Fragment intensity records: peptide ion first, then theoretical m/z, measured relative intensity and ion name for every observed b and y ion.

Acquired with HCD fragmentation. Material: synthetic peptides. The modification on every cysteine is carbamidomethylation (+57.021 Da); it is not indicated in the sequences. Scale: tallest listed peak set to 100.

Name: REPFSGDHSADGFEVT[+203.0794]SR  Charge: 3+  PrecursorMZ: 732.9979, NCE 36
pk 175.119 14.0 [y1]
pk 262.151 4.0 [y2]
pk 286.151 15.0 [b2]
pk 463.709 37.0 [b8++]
pk 507.225 26.0 [b9++]
pk 530.272 5.0 [b4]
pk 542.744 5.0 [b10++]
pk 600.257 22.0 [b11++]
pk 617.304 3.0 [b5]
pk 628.768 12.0 [b12++]
pk 674.326 7.0 [b6]
pk 702.302 8.0 [b13++]
pk 766.824 14.0 [b14++]
pk 789.353 100.0 [b7]
pk 816.358 3.0 [b15++]
pk 926.411 10.0 [b8]
pk 968.421 3.0 [b16++]
pk 1013.444 4.0 [b9]
pk 1084.481 3.0 [b10]
pk 1199.508 15.0 [b11]
pk 1532.640 2.0 [b14]

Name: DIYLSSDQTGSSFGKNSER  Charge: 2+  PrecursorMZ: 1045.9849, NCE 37
pk 175.119 28.0 [y1]
pk 229.118 100.0 [b2]
pk 304.162 8.0 [y2]
pk 391.194 22.0 [y3]
pk 392.182 72.0 [b3]
pk 505.237 27.0 [y4]
pk 633.331 8.0 [y5]
pk 690.353 40.0 [y6]
pk 750.340 8.0 [y14++]
pk 793.870 11.0 [b15++]
pk 837.421 28.0 [y7]
pk 924.453 22.0 [y8]
pk 1011.485 25.0 [y9]
pk 1068.507 72.0 [y10]
pk 1169.555 50.0 [y11]
pk 1297.613 64.0 [y12]
pk 1412.640 30.0 [y13]
pk 1499.672 33.0 [y14]
pk 1586.704 65.0 [y15]
pk 1699.788 18.0 [y16]

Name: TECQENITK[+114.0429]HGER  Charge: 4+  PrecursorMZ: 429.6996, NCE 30
pk 175.119 14.0 [y1]
pk 231.098 30.0 [b2]
pk 249.625 15.0 [y4++]
pk 304.162 4.0 [y2]
pk 318.842 2.0 [y7+++]
pk 361.183 47.0 [y3]
pk 370.694 20.0 [y5++]
pk 391.128 14.0 [b3]
pk 421.217 100.0 [y6++]
pk 471.546 2.0 [b11+++]
pk 477.759 55.0 [y7++]
pk 495.900 14.0 [y11+++]
pk 498.242 81.0 [y4]
pk 519.187 13.0 [b4]
pk 534.781 29.0 [y8++]
pk 599.302 20.0 [y9++]
pk 648.229 9.0 [b5]
pk 663.331 7.0 [y10++]
pk 678.304 2.0 [b10++]
pk 740.380 18.0 [y5]
pk 762.272 3.0 [b6]
pk 841.427 27.0 [y6]
pk 954.512 2.0 [y7]

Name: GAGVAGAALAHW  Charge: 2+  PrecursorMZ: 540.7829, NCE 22
pk 129.066 8.0 [b2]
pk 186.087 23.0 [b3]
pk 205.097 8.0 [y1]
pk 285.156 100.0 [b4]
pk 342.156 17.0 [y2]
pk 356.193 65.0 [b5]
pk 398.709 7.0 [y8++]
pk 413.193 14.0 [y3]
pk 438.738 3.0 [b11++]
pk 448.243 7.0 [y9++]
pk 476.754 10.0 [y10++]
pk 484.251 7.0 [b7]
pk 512.272 1.0 [y11++]
pk 526.277 12.0 [y4]
pk 555.289 5.0 [b8]
pk 597.314 18.0 [y5]
pk 668.352 12.0 [y6]
pk 725.373 62.0 [y7]
pk 739.410 1.0 [b10]
pk 796.410 93.0 [y8]
pk 876.469 3.0 [b11]
pk 895.478 2.0 [y9]
pk 952.500 5.0 [y10]

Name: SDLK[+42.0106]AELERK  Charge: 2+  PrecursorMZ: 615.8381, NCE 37
pk 147.113 3.0 [y1]
pk 203.066 11.0 [b2]
pk 303.214 12.0 [y2]
pk 316.150 8.0 [b3]
pk 432.257 8.0 [y3]
pk 458.267 17.0 [y7++]
pk 486.256 5.0 [b4]
pk 514.809 11.0 [y8++]
pk 545.341 18.0 [y4]
pk 557.293 2.0 [b5]
pk 674.383 35.0 [y5]
pk 745.420 100.0 [y6]
pk 915.526 43.0 [y7]
pk 1028.610 9.0 [y8]

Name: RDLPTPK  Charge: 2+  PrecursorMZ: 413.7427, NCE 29
pk 147.113 21.0 [y1]
pk 241.640 4.0 [b4++]
pk 244.166 96.0 [y2]
pk 272.135 16.0 [b2]
pk 292.164 2.0 [b5++]
pk 340.690 2.0 [b6++]
pk 345.213 3.0 [y3]
pk 385.219 36.0 [b3]
pk 442.266 2.0 [y4]
pk 482.272 3.0 [b4]
pk 583.320 100.0 [b5]
pk 680.373 2.0 [b6]